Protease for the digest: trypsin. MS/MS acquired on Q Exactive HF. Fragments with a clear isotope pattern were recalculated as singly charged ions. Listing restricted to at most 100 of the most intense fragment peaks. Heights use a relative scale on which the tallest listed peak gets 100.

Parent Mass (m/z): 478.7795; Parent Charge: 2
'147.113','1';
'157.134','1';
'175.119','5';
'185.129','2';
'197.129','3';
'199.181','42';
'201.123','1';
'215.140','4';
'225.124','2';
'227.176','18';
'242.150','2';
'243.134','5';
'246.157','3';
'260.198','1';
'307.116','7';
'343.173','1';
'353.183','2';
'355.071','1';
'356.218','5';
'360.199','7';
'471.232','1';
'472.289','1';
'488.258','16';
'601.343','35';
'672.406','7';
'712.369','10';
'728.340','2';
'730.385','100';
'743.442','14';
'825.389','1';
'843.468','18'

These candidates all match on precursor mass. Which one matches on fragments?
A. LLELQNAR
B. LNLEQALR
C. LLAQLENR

The peptide is LLELQNAR (A).

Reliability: 99%
Identified fragments:
- y1, 175.12
- y2, 246.16
- y3, 360.20
- y4, 488.26
- y5, 601.34
- y6, 730.39
- y7, 843.47
- b2, 227.18
- b3, 356.22
- y3-NH3, 343.17
- y4-NH3, 471.23
- y6-H2O, 712.37
- a2, 199.18
- int(LE-CO), 215.14
- int(LE-H2O), 225.12
- int(LQ), 242.15
- int(LE), 243.13